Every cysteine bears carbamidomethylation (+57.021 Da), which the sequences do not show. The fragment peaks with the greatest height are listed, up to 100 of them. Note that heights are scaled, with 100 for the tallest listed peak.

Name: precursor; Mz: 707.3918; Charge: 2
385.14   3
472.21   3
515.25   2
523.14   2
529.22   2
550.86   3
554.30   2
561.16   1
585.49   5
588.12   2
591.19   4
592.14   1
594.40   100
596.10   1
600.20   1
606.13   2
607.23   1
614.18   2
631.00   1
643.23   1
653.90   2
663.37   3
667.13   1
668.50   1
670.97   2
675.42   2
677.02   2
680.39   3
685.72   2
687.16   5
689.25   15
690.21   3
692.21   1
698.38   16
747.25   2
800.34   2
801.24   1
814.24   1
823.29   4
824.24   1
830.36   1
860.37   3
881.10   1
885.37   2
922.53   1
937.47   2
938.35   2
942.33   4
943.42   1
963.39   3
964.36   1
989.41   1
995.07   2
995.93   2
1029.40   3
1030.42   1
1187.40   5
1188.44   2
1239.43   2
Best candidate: LLPTEIM(ox)AGSPIR - 99%
Mods: oxidation on M7 | Monoisotopic mass: 1412.7697 Da | Explained intensity: 59% | Bond coverage: 5 of 12 | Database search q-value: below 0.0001 | Observed mass: 1412.769 Da
Identified fragments: y11++ at 594.40 | p-H2O++ at 698.38 | y11+ at 1187.40 | b9+ at 942.33 | b10+ at 1029.40 | y4+ at 472.21 | y3+ at 385.14 | y8+ at 860.37 | y5+ at 529.22 | b5+ at 554.30 | y11+ 13C at 1188.44 | b9+ 13C at 943.42 | b10+ 13C at 1030.42

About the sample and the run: The analysed material came from Escherichia coli. The study asks how formylation or acetylation of initiator methionines affects their oxidation and their enzymatic reduction by methionine sulfoxide reductases. These two runs appear to be in vitro assays of a formylated MobB N-terminal substrate reduced by MsrA or by MsrB. Sample conditions: method: C18 nanoLC, Orbitrap Fusion Lumos, positive mode, DDA CID. Peptides were generated by digestion with trypsin. The fragmentation method was CID. Fragment masses are of low resolution, good to about 0.5 m/z.